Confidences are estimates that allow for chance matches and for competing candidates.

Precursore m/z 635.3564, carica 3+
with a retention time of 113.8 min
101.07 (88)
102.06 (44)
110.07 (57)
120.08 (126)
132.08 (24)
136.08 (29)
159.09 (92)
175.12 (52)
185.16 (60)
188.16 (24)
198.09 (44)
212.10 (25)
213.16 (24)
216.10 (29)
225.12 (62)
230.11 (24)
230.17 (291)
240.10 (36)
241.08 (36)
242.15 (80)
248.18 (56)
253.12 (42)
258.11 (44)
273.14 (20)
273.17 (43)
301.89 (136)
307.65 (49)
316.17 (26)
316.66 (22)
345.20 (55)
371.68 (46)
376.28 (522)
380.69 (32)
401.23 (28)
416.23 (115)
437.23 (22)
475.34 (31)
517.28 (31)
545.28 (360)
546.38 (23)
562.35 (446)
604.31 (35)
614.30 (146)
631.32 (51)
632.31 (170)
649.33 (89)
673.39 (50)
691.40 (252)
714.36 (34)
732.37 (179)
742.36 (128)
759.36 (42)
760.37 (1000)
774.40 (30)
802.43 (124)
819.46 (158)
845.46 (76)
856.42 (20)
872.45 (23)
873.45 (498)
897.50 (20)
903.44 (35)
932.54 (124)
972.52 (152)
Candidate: (+229.16)-DAESQLVLQEWK(+229.16)
Est. probability: 0.99
Chemical formula: C80[13C]8H140N18[15N]2O26
Calculated mass: 1903.0457 Da
Bonds covered: 11 of 11
Precursor neutral mass: 1903.047 Da
Residues whose order the peaks leave open: none
Annotation: 760.37 = b5, 376.28 = y1, 873.45 = b6, 562.35 = y2, 545.28 = b3, 230.17 = intact tag, 691.40 = y3, 732.37 = a5, 632.31 = b4, 819.46 = y4, 972.52 = b7, 614.30 = b4-H2O, 742.36 = b5-H2O, 932.54 = y5, 802.43 = y4-NH3, 416.23 = b2, 159.09 = immonium W, 101.07 = immonium Q, 242.15 = QL internal, 845.46 = a6, 185.16 = LV-CO internal, 345.20 = b1, 673.39 = y3-H2O, 102.06 = immonium E, 198.09 = SQ-H2O internal, 258.11 = QE internal, 273.17 = y2-NH3^2, 240.10 = QE-H2O internal, 604.31 = a4, 517.28 = a3, 216.10 = SQ internal, 401.23 = y4-H2O^2, 213.16 = LV internal, 230.11 = QE-CO internal, 856.42 = b6-NH3

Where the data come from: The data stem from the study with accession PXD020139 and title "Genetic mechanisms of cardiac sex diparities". Material from Mus musculus was analysed. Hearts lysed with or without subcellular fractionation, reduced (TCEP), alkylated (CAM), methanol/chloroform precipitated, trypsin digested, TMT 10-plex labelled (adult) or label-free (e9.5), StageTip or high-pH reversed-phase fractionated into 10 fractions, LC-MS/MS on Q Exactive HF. Sample details: material: heart; mixed conditions: sexes and strains or genotypes in one TMT set; fraction: 3. The peptides come from proteins digested with trypsin. The instrument in this experiment was Q Exactive HF; ions were fragmented by HCD.